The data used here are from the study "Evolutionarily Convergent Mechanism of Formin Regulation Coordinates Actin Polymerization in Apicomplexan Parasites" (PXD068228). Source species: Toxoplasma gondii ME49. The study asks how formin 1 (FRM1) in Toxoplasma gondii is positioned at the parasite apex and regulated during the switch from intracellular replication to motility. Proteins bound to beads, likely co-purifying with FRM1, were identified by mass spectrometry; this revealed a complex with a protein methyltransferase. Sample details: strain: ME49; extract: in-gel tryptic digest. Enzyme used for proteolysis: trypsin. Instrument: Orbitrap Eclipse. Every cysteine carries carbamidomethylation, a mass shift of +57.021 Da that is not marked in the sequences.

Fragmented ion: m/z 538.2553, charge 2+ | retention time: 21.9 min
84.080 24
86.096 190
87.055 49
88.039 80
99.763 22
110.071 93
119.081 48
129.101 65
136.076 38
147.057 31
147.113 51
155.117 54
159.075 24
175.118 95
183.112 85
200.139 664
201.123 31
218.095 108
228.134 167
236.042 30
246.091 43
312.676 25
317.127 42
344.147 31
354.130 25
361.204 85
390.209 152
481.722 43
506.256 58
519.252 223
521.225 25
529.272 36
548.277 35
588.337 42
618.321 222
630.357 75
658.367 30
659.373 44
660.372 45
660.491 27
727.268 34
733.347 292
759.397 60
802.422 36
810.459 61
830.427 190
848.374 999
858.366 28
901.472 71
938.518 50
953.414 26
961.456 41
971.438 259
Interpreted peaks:
175.118	y1
390.209	y4
519.252	y5
618.321	y6
733.347	y7
848.374	y8
961.456	y9
228.134	b2
87.055	a1
200.139	a2
344.147	int. LDD
86.096	L/I immonium
88.039	D immonium
Best candidate: NLDDVESGAR (secure, 99%)
Modified residues: none | Formula: C42H70N14O19 | Intensity explained: 59% | Bond coverage: 7 of 9 | Protein's organism: Toxoplasma gondii